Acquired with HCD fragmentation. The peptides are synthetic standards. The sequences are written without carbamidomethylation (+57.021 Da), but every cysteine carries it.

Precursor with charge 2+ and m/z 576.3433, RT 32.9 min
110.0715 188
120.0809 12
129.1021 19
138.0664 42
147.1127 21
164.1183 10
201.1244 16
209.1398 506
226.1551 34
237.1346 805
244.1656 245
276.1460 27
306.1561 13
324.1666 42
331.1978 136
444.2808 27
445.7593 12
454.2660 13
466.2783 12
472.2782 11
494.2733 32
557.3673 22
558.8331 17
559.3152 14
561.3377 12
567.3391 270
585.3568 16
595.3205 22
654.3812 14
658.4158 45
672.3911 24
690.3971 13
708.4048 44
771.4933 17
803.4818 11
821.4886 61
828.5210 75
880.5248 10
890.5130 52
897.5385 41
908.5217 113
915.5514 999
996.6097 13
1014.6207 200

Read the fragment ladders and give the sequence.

The precursor has m/z 576.3433 and charge 2+, which gives a neutral mass of 1150.672 Da.

In the y series, reading runs from the C-terminus and begins at water plus a proton (19.018):
y1 147.1127: +128.0949 = K
y2 244.1656: +97.0529 = P
y3 331.1978: +87.0322 = S
y4 444.2808: +113.0830 = L/I
y5 557.3673: +113.0865 = L/I
y6 658.4158: +101.0485 = T
y7 771.4933: +113.0775 = L/I
y8 828.5210: +57.0277 = G
y9 915.5514: +87.0304 = S
y10 1014.6207: +99.0693 = V
The whole peptide (MH+) lies 137.06 above the last y ion, matching H

b series, read from the N-terminus, starting from a proton (1.007):
b2 237.1346: +236.1273 = a gap that may be H + V (this step gives no order)
b3 324.1666: +87.0320 = S
b5 494.2733: +170.1067 = a gap that may be A + V, or G + L/I (this step gives no order)
b6 595.3205: +101.0472 = T
b7 708.4048: +113.0843 = L/I
b8 821.4886: +113.0838 = L/I
b9 908.5217: +87.0331 = S
Spacing between the final b ion and MH+ minus water: 225.15 = a gap that may be K + P (this step gives no order)

Sequence matched: HVSGITLLSPK (theoretical mass 1150.671 Da). Caveat: nothing in these steps tells L from I.

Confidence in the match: firm
Matched peaks:
y1 +K	147.1127
y2 +P	244.1656
y3 +S	331.1978
y4 +L	444.2808
y5 +L	557.3673
y6 +T	658.4158
y7 +I	771.4933
y8 +G	828.5210
y9 +S	915.5514
y10 +V	1014.6207
b2 +HV	237.1346
b3 +S	324.1666
b5 +GI	494.2733
b6 +T	595.3205
b7 +L	708.4048
b8 +L	821.4886
b9 +S	908.5217
y1-18	129.1021
y2-18	226.1551
y9-18	897.5385
y10-18	996.6097
b3-18	306.1561
b7-18	690.3971
b8-18	803.4818
b9-18	890.5130
b9-18(2+)	445.7593
a2	209.1398
a5	466.2783
a9	880.5248
parent-18(2+)	567.3391
internal-LS	201.1244
imm(H)	110.0715